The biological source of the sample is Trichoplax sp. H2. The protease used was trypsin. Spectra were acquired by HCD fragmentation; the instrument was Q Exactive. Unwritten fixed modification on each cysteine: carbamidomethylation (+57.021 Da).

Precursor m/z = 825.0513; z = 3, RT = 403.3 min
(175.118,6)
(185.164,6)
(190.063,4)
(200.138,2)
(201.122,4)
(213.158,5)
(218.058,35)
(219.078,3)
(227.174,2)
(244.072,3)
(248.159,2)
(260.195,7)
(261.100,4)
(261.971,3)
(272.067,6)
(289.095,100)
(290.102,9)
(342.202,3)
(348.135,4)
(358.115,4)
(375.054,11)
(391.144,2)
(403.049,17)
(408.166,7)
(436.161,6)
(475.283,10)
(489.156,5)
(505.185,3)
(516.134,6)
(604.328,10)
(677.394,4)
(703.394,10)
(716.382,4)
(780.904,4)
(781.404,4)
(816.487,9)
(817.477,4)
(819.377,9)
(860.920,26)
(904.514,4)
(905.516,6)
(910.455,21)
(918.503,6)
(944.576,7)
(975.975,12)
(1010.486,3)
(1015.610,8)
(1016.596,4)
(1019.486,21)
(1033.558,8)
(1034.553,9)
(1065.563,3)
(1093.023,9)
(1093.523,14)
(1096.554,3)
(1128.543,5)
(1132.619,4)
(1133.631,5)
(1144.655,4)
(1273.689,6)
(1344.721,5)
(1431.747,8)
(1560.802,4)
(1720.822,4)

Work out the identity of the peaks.
| m/z | ion |
|---|---|
| 260.195 | y2 +LK |
| 475.283 | y4 +SQ |
| 604.328 | y5 +E |
| 703.394 | y6 +V |
| 816.487 | y7 +I |
| 944.576 | y8 +K |
| 1015.610 | y9 +A |
| 1144.655 | y10 +E |
| 1273.689 | y11 +E |
| 1344.721 | y12 +A |
| 1431.747 | y13 +S |
| 716.382 | y13++ |
| 1560.802 | y14 +E |
| 780.904 | y14++ |
| 1720.822 | y15 +C |
| 860.920 | y15++ |
| 910.455 | y16++ +V |
| 975.975 | y17++ +M |
| 1019.486 | y18++ +S |
| 1093.023 | y19++ +F |
| 1128.543 | y20++ +A |
| 218.058 | b2 +CG |
| 289.095 | b3 +A |
| 436.161 | b4 +F |
| 1010.486 | y18-H2O++ |
| 505.185 | b5-H2O |
| 190.063 | a2 |
| 261.100 | a3 |
| 408.166 | a4 |
| 819.377 | precursor-NH3+++ |
| 185.164 | int. IV-CO |
| 200.138 | int. AK |
| 213.158 | int. IV |
| 219.078 | int. SM |
| 342.202 | int. IVE |
| 391.144 | int. MVC |
| 781.404 | y14++ iso1 |
| 1093.523 | y19++ iso1 |

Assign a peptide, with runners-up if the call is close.
CGAFSMVCESAEEAKIVESQLK (near certain, 99%)

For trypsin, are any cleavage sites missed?
The enzyme failed to cut after K15, giving a count of 1.